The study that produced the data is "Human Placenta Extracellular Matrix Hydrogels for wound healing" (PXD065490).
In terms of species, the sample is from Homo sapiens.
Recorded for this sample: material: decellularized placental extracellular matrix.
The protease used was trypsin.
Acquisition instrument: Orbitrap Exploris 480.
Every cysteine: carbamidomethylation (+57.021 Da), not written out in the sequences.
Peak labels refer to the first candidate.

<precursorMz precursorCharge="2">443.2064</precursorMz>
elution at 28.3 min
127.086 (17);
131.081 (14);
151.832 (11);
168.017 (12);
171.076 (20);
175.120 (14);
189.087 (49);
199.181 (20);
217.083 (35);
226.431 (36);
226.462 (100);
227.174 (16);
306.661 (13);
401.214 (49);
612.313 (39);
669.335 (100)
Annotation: y1+ (175.120); a2+ (189.087); b2+ (217.083); y5++ (306.661); y3+ (401.214); y5+ (612.313); y6+ (669.335)
Suggested sequence: SEGPNPER
Confidence in the match: 95%
PTMs: none
Molecular formula: C35H56N12O15
Theoretical neutral mass: 884.3988 Da
Mass error: -0.6 ppm
Matched intensity: 55%
Bond coverage: 4 of 7
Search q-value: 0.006
From protein: Cholesterol side-chain cleavage enzyme, mitochondrial (CYP11A1, P05108)
Location: 113-120
Order not fixed by the main ion series: S1-E2, P4-N5, P6-E7